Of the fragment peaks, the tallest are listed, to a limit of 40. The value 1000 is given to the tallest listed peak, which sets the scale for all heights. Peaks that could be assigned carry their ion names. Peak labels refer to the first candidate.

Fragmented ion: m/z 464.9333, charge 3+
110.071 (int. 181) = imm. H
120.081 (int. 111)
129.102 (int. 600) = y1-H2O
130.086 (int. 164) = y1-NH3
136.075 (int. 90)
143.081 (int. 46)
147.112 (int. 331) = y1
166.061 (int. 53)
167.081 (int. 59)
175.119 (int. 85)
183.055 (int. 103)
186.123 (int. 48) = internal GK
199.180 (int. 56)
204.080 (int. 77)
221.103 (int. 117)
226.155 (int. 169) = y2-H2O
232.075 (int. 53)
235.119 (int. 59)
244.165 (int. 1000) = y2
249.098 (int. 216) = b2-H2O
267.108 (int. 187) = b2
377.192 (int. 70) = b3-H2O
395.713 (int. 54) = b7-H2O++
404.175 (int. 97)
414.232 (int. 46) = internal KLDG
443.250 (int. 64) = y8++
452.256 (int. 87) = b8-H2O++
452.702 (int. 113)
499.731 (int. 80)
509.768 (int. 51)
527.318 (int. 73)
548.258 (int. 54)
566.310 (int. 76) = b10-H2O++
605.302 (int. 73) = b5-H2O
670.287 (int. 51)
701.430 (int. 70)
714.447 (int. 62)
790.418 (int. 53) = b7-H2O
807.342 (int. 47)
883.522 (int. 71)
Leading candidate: EHKLDGKLIDPK (probable)
Theoretical neutral mass: 1391.7773 Da
Explained intensity: 67%
Bond coverage: 4 of 11
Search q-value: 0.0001
Protein: Heterogeneous nuclear ribonucleoprotein D-like (HNRNPDL, O14979)
Protein's organism: Homo sapiens
Order taken from the database: E1-H2, K3-L4, D5-D10

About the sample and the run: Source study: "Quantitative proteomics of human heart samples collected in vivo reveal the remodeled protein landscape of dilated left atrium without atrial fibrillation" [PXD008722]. The specimen is from Homo sapiens. Sample conditions: material: right atrium biopsy; clinical group: mitral valve regurgitation; fraction: 3. Digestion of the proteins employed trypsin. Fragmentation was carried out by HCD, with Q Exactive as the instrument.